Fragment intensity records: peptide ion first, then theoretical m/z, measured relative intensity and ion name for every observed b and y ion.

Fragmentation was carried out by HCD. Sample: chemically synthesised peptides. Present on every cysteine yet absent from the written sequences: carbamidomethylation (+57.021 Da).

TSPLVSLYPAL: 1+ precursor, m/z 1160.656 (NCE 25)
300.192 | 49 = y3
399.224 | 13 = b4
463.255 | 59 = y4
498.292 | 26 = b5
576.339 | 3 = y5
585.324 | 13 = b6
663.371 | 8 = y6
698.408 | 38 = b7
861.472 | 100 = b8
958.524 | 4 = b9
972.576 | 11 = y9
1029.562 | 5 = b10

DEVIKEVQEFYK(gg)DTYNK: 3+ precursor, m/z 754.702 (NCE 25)
147.113 | 55 = y1
245.077 | 79 = b2
261.156 | 40 = y2
344.145 | 59 = b3
424.219 | 30 = y3
457.229 | 18 = b4
523.251 | 46 = y7++
525.267 | 36 = y4
535.772 | 18 = b9++
596.785 | 58 = y8++
640.294 | 81 = y5
661.307 | 17 = y9++
714.367 | 18 = b6
725.336 | 17 = y10++
811.907 | 22 = b12++
813.435 | 41 = b7
882.432 | 100 = y6
903.439 | 64 = y13++
941.494 | 40 = b8
959.981 | 83 = y14++
1009.515 | 89 = y15++
1045.495 | 96 = y7
1070.536 | 78 = b9
1192.563 | 28 = y8
1217.605 | 40 = b10
1380.668 | 21 = b11

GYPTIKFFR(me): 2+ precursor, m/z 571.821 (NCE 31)
189.135 | 3 = y1
221.092 | 4 = b2
306.187 | 1 = y4++
336.203 | 2 = y2
362.729 | 2 = y5++
413.253 | 7 = y6++
461.779 | 100 = y7++
483.271 | 12 = y3
543.311 | 2 = y8++
611.366 | 19 = y4
724.450 | 14 = y5
825.498 | 13 = y6
922.551 | 28 = y7

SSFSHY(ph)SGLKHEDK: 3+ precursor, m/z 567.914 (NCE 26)
147.113 | 21 = y1
175.071 | 22 = b2
262.140 | 37 = y2
264.624 | 2 = y4++
322.140 | 4 = b3
328.672 | 7 = y5++
385.214 | 4 = y6++
391.182 | 5 = y3
409.172 | 4 = b4
413.725 | 2 = y7++
457.241 | 2 = y8++
528.241 | 22 = y4
546.231 | 7 = b5
578.755 | 18 = y9++
647.285 | 57 = y10++
656.336 | 6 = y5
690.801 | 100 = y11++
720.801 | 62 = b12++
764.335 | 95 = y12++
778.314 | 73 = b13++
789.260 | 2 = b6
807.851 | 17 = y13++
826.442 | 2 = y7
913.474 | 2 = y8
933.314 | 8 = b8
1046.398 | 13 = b9
1156.503 | 2 = y9
1174.493 | 4 = b10

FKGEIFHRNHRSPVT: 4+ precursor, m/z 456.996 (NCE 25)
110.071 | 2 = immonium H
120.066 | 43 = y1
276.171 | 11 = b2
348.693 | 3 = y6++
403.219 | 3 = y4
417.555 | 5 = y10+++
455.250 | 5 = y11+++
462.235 | 6 = b4
474.922 | 4 = b11+++
483.765 | 6 = y8++
498.264 | 8 = y12+++
503.932 | 3 = b12+++
517.271 | 80 = y13+++
536.283 | 8 = b13+++
552.294 | 23 = y9++
559.969 | 74 = y14+++
569.306 | 100 = b14+++
575.319 | 11 = b5
625.829 | 20 = y10++

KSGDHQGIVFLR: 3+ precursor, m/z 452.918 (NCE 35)
175.119 | 32 = y1
263.124 | 17 = b5++
267.674 | 2 = y4++
288.203 | 13 = y2
327.154 | 9 = b6++
355.664 | 18 = b7++
388.183 | 7 = b4
412.206 | 4 = b8++
435.271 | 46 = y3
461.741 | 2 = b9++
485.285 | 20 = y8++
525.242 | 20 = b5
534.340 | 69 = y4
542.799 | 3 = y9++
571.309 | 5 = y10++
614.825 | 43 = y11++
647.424 | 20 = y5
704.445 | 100 = y6
710.322 | 6 = b7
823.406 | 2 = b8
832.504 | 32 = y7
969.563 | 1 = y8

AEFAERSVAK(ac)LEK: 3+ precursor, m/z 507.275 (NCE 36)
147.113 | 30 = y1
201.087 | 47 = b2
276.155 | 21 = y2
348.155 | 4 = b3
389.239 | 17 = y3
486.795 | 9 = y8++
551.317 | 15 = y9++
559.345 | 9 = y4
586.835 | 51 = y10++
630.382 | 14 = y5
660.370 | 100 = y11++
724.891 | 17 = y12++
729.451 | 3 = y6
791.368 | 2 = b7
816.483 | 5 = y7
890.437 | 4 = b8
1101.626 | 1 = y9
1172.663 | 1 = y10

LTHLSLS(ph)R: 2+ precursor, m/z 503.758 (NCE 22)
175.119 | 37 = y1
215.139 | 32 = b2
342.117 | 6 = y2
352.198 | 100 = b3
396.692 | 97 = y6++
447.216 | 29 = y7++
465.282 | 85 = b4
542.233 | 34 = y4
552.314 | 15 = b5
655.317 | 36 = y5
792.376 | 26 = y6
832.396 | 6 = b7
893.424 | 6 = y7

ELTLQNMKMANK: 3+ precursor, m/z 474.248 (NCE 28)
147.113 | 11 = y1
243.134 | 9 = b2
261.156 | 5 = y2
296.168 | 2 = y5++
332.193 | 5 = y3
361.688 | 3 = y6++
418.710 | 19 = y7++
463.233 | 12 = y4
482.739 | 79 = y8++
539.281 | 69 = y9++
580.794 | 5 = b10++
589.805 | 100 = y10++
591.328 | 7 = y5
646.347 | 7 = y11++
722.369 | 7 = y6
836.412 | 16 = y7
964.470 | 9 = y8

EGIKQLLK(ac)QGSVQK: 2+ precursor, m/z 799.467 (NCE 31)
147.113 | 61 = y1
275.171 | 21 = y2
518.293 | 26 = y5
556.309 | 29 = b5
646.352 | 28 = y6
649.893 | 71 = y11++
816.457 | 81 = y7
929.541 | 87 = y8
1042.625 | 100 = y9
1170.684 | 86 = y10

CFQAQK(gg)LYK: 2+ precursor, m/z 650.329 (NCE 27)
147.113 | 30 = y1
308.106 | 28 = b2
310.176 | 39 = y2
423.260 | 18 = y3
436.165 | 40 = b3
507.202 | 20 = b4
665.398 | 28 = y4
793.457 | 25 = y5
864.494 | 100 = y6
992.552 | 85 = y7
1153.546 | 16 = b8

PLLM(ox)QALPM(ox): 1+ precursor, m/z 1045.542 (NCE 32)
166.053 | 5 = y1
211.144 | 20 = b2
263.106 | 36 = y2
324.228 | 29 = b3
376.190 | 6 = y3
471.264 | 39 = b4
599.322 | 35 = b5
670.359 | 100 = b6
783.443 | 34 = b7

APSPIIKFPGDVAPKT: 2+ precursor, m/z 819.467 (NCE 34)
120.066 | 2 = y1
169.097 | 33 = b2
248.160 | 26 = y2
256.129 | 19 = b3
345.213 | 100 = y3
353.182 | 12 = b4
416.250 | 21 = y4
466.266 | 23 = b5
515.319 | 12 = y5
562.311 | 4 = b11++
579.350 | 17 = b6
630.346 | 1 = y6
647.364 | 1 = b13++
687.367 | 6 = y7
691.906 | 13 = y13++
707.445 | 9 = b7
735.422 | 3 = y14++
783.948 | 3 = y15++
784.420 | 35 = y8
854.513 | 14 = b8
931.488 | 21 = y9
1059.583 | 18 = y10
1123.615 | 6 = b11
1172.667 | 14 = y11
1222.683 | 7 = b12
1285.751 | 3 = y12
1293.720 | 14 = b13
1382.804 | 4 = y13
1469.836 | 7 = y14